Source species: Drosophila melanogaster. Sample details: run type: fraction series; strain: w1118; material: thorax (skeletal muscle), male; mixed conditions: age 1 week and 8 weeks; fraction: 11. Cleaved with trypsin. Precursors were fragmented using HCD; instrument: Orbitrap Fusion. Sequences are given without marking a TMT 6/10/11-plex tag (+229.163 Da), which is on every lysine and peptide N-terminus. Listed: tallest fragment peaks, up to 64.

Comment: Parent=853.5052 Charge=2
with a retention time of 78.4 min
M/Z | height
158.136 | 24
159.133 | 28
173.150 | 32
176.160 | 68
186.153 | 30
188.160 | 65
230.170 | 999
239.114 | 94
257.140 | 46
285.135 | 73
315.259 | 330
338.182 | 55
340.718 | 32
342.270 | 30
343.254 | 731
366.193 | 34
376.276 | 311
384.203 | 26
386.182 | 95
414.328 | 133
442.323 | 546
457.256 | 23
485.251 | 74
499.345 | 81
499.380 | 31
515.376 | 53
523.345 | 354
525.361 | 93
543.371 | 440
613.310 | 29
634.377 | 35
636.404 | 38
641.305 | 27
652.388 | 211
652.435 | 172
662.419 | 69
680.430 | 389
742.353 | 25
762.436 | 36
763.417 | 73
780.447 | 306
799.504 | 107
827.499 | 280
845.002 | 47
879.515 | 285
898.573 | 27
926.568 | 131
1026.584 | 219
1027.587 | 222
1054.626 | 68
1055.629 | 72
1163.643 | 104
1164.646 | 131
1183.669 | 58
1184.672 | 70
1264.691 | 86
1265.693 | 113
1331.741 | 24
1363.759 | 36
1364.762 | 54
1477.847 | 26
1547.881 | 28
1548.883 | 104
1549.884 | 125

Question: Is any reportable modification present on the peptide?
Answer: No modification to report.

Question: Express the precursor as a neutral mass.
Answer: Take the m/z, subtract 1.00728, multiply what remains by 2, and you get 1704.996 Da.

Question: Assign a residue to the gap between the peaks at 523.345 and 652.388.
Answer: The match is glutamate (E): gap 129.043, residue mass 129.043.

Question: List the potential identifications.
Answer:
#1 LVTHFVQEFK - almost certain

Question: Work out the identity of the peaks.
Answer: 230.170: tag ion; 239.114: internal-TH; 257.140: internal-HF-CO; 285.135: internal-HF; 315.259: a1; 338.182: internal-VTH; 343.254: b1; 376.276: y1; 384.203: internal-HFV; 386.182: internal-THF; 414.328: a2; 442.323: b2; 485.251: internal-VTHF; 515.376: a3; 523.345: y2; 525.361: b3-H2O; 543.371: b3; 634.377: y3-H2O; 652.388: y3; 652.435: a4; 662.419: b4-H2O; 680.430: b4; 762.436: y4-H2O; 763.417: y4-NH3; 780.447: y4; 799.504: a5; 827.499: b5; 879.515: y5; 898.573: a6; 926.568: b6; 1026.584: y6; 1027.587: y6 M+1; 1054.626: b7; 1055.629: b7 M+1; 1163.643: y7; 1164.646: y7 M+1; 1183.669: b8; 1184.672: b8 M+1; 1264.691: y8; 1265.693: y8 M+1; 1363.759: y9; 1364.762: y9 M+1

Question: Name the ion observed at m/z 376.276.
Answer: m/z 376.276 is identified as y1, representing the last residue (K), charge 1+.

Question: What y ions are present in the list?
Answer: y1, y2, y3, y4, y5, y6, y7, y8 and y9.

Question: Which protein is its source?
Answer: Heat shock 70 kDa protein cognate 4 (Hsc70-4, P11147), residues 237 to 246.